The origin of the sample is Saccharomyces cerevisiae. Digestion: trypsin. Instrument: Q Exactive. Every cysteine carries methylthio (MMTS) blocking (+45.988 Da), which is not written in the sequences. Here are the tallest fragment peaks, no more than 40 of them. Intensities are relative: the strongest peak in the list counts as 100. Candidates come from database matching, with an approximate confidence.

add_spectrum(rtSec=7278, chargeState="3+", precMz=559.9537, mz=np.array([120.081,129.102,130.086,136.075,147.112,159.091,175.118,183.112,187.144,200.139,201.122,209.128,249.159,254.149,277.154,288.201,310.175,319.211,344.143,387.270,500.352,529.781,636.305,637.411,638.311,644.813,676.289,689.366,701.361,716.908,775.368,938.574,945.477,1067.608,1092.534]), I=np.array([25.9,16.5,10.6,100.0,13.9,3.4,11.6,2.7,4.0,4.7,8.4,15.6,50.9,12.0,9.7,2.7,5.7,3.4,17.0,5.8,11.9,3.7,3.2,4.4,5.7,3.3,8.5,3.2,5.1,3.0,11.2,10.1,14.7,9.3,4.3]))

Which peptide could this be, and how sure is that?
LYLDDLGLHNDVYK (confidence 99%)

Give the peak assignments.
136.08 = immonium Y, 249.16 = a2, 344.14 = int(LDD), 129.10 = y1-H2O, 945.48 = y8, 147.11 = y1, 775.37 = y6, 130.09 = y1-NH3, 277.15 = b2, 310.18 = y2, 638.31 = y5, 701.36 = y12++, 529.78 = y9++, 644.81 = y11++, 636.31 = y11-NH3++